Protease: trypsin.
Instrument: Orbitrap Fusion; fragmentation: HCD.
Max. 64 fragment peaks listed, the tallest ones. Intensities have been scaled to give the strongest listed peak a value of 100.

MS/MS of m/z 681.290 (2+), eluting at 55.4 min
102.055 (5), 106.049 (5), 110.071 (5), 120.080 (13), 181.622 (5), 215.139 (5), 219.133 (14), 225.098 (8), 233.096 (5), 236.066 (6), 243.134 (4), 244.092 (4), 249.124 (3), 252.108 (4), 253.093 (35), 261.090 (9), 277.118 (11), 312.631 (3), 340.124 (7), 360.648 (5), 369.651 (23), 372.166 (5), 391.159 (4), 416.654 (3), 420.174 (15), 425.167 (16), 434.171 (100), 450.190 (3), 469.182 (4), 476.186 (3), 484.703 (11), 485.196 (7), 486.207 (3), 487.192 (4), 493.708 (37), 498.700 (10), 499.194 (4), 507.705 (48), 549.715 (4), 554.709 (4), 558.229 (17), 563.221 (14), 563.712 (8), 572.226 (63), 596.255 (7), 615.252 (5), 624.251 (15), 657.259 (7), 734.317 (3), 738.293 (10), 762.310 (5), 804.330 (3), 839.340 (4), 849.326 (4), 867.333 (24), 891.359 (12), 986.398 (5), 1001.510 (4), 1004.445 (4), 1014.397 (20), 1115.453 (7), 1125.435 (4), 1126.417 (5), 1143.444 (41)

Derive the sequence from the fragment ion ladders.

Neutral precursor mass: 1360.565 Da, from m/z 681.290 at charge 2+.

Reading the b ions from the N-terminus, with a proton (1.007) as the start:
b2 253.093: +252.086 = a gap, perhaps D + H
b3 340.124: +87.031 = S
b4 487.192: +147.068 = F
b5 624.251: +137.059 = H
b6 738.293: +114.042 = N
b7 867.333: +129.040 = E
b8 1014.397: +147.064 = F
b9 1143.444: +129.047 = E
Delta mass, final b ion to full peptide (MH+ minus water): 200.12 = a gap, perhaps L/I + S, or T + V

Together the steps give [252.086]SFHNEFE[200.12], with each open stretch written as its mass.

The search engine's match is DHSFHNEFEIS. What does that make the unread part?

252.086 = DH (calculated 252.086)
200.12 = IS (calculated 200.116)
The whole peptide comes to 1360.568 Da, against 1360.565 measured.

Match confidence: 99%
Matched peaks: {"106.05": "y1", "219.13": "y2", "253.09": "b2", "340.12": "b3", "487.19": "b4", "624.25": "b5", "312.63": "b5++", "738.29": "b6", "369.65": "b6++", "867.33": "b7", "434.17": "b7++", "1014.40": "b8", "507.71": "b8++", "1143.44": "b9", "572.23": "b9++", "1004.45": "y8-H2O", "469.18": "b4-H2O", "360.65": "b6-H2O++", "849.33": "b7-H2O", "425.17": "b7-H2O++", "498.70": "b8-H2O++", "499.19": "b8-NH3++", "1125.44": "b9-H2O", "1126.42": "b9-NH3", "563.22": "b9-H2O++", "563.71": "b9-NH3++", "225.10": "a2", "596.26": "a5", "839.34": "a7", "1115.45": "a9", "215.14": "int EI-CO", "243.13": "int EI", "244.09": "int NE", "249.12": "int EF-CO", "252.11": "int HN", "277.12": "int EF", "372.17": "int HSF", "391.16": "int NEF", "486.21": "int SFHN", "102.06": "Imm-E", "110.07": "Imm-H", "120.08": "Imm-F"}